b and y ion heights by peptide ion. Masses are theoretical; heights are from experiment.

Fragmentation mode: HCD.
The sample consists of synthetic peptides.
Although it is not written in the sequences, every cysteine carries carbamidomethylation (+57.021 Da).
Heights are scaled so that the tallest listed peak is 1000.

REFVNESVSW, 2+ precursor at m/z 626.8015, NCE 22
205.097:350 (y1) / 292.129:1000 (y2) / 388.190:10 (b6²⁺) / 391.198:30 (y3) / 431.706:40 (b7²⁺) /
478.230:20 (y4) / 481.241:30 (b8²⁺) / 524.757:160 (b9²⁺) / 532.288:50 (b4) / 646.331:30 (b5) /
721.315:10 (y6) / 775.373:70 (b6) / 862.405:100 (b7) / 961.474:740 (b8) / 1048.506:310 (b9)

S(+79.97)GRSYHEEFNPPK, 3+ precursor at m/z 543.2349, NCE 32
147.113:130 (y1) / 228.134:50 (y4²⁺) / 244.166:490 (y2) / 341.218:1000 (y3) / 381.128:20 (b3) /
384.645:90 (b6²⁺) / 449.166:50 (b7²⁺) / 455.261:70 (y4) / 499.241:110 (y8²⁺) / 513.688:130 (b8²⁺) /
602.330:140 (y5) / 631.224:30 (b5) / 644.243:230 (b10²⁺) / 731.372:250 (y6) / 860.415:490 (y7)

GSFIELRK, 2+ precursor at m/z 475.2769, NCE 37
145.061:90 (b2) / 147.113:40 (y1) / 292.129:80 (b3) / 303.214:70 (y2) / 329.716:90 (y5²⁺) /
403.250:70 (y6²⁺) / 416.298:500 (y3) / 446.766:30 (y7²⁺) / 545.341:1000 (y4) / 658.425:700 (y5) /
805.493:170 (y6)

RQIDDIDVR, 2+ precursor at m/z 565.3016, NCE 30
175.119:130 (y1) / 274.187:1000 (y2) / 502.298:60 (y4) / 513.278:80 (b4) / 617.325:40 (y5) /
628.305:120 (b5) / 741.389:10 (b6) / 845.436:10 (y7) / 856.416:670 (b7) / 955.484:30 (b8) /
973.495:30 (y8)

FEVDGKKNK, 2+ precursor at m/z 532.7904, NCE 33
147.113:717 (y1) / 261.156:153 (y2) / 277.118:1000 (b2) / 389.251:165 (y3) / 394.735:153 (y7²⁺) /
459.256:141 (y8²⁺) / 574.367:412 (y5) / 689.394:941 (y6) / 788.462:835 (y7) / 917.505:200 (y8) /
918.468:106 (b8)

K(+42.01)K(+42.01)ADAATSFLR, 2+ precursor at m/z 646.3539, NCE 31
175.119:50 (y1) / 288.203:20 (y2) / 341.218:280 (b2) / 412.255:110 (b3) / 435.271:20 (y3) /
522.303:50 (y4) / 527.282:60 (b4) / 561.301:20 (y10²⁺) / 598.320:20 (b5) / 623.351:100 (y5) /
694.388:130 (y6) / 765.425:230 (y7) / 880.452:340 (y8) / 951.489:1000 (y9) / 1121.595:200 (y10)